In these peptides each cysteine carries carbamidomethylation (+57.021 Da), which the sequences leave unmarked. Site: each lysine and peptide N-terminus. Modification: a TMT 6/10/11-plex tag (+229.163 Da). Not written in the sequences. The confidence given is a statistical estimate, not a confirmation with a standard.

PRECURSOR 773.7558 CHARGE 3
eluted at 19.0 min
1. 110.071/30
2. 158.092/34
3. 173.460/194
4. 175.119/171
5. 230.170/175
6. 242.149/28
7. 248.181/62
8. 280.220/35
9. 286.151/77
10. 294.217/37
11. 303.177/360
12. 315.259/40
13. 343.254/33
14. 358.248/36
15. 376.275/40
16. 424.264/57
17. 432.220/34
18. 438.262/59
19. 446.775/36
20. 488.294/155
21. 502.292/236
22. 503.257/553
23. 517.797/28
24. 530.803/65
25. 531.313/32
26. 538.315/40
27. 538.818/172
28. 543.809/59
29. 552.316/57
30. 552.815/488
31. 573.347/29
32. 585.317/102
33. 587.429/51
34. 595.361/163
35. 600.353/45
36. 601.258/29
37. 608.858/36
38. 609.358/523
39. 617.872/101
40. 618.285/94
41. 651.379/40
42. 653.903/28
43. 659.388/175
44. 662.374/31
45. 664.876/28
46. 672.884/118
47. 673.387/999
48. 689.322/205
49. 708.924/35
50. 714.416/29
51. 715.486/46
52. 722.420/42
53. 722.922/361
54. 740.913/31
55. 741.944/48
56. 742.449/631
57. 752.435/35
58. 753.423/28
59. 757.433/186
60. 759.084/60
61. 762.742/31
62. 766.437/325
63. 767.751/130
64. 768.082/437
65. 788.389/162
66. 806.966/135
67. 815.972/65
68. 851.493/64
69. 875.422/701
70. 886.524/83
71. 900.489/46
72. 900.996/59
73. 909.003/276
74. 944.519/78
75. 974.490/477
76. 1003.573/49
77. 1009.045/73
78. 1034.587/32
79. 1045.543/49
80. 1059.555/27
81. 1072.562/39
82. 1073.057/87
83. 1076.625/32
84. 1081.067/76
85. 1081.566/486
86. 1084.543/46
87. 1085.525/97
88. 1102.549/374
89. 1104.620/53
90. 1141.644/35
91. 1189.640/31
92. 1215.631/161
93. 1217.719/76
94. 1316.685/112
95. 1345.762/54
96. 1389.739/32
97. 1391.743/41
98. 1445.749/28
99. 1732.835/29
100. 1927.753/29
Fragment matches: 175.119 y1, 303.177 y2, 432.220 y3, 503.257 y4, 618.285 y5, 689.322 y6, 788.389 y7, 875.422 y8, 974.490 y9, 1102.549 y10, 1215.631 y11, 1316.685 y12, 1732.835 y15, 587.429 b1, 294.217 b1++, 715.486 b2, 358.248 b2++, 438.262 b3++, 1003.573 b4, 502.292 b4++, 1104.620 b5, 552.815 b5++, 1217.719 b6, 609.358 b6++, 1345.762 b7, 673.387 b7++, 722.922 b8++, 766.437 b9++, 815.972 b10++, 851.493 b11++, 909.003 b12++, 944.519 b13++, 1009.045 b14++, 158.092 y1-NH3, 286.151 y2-NH3, 601.258 y5-NH3, 1084.543 y10-H2O, 1085.525 y10-NH3, 543.809 b5-H2O++, 600.353 b6-H2O++, 664.876 b7-NH3++, 757.433 b9-H2O++, 806.966 b10-H2O++, 900.489 b12-NH3++, 1076.625 a5, 767.751 precursor-H2O+++, 768.082 precursor-NH3+++, 242.149 int(LQ), 230.170 tag ion, 900.996 b12-NH3++ isotope
Best candidate: KQCQTLQVSVADAEQR
Probability: 99%
Other candidates: none found
Molecular formula: C91[13C]8H169N27[15N]2O32S; Calculated monoisotopic mass: 2318.2418 Da; Error: +1.6 ppm; Backbone bonds with an ion: 15 of 15; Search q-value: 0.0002; Organism: Homo sapiens; Measured neutral mass: 2318.246 Da

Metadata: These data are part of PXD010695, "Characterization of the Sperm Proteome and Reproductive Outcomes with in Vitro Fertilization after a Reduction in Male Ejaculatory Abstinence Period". Sampled organism(s): Homo sapiens. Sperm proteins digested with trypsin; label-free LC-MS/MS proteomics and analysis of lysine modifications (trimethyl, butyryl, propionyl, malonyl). The sample: material: sperm from semen; clinical group: normal. The digest was prepared with trypsin. Spectra were acquired by HCD fragmentation; the instrument was Orbitrap Fusion.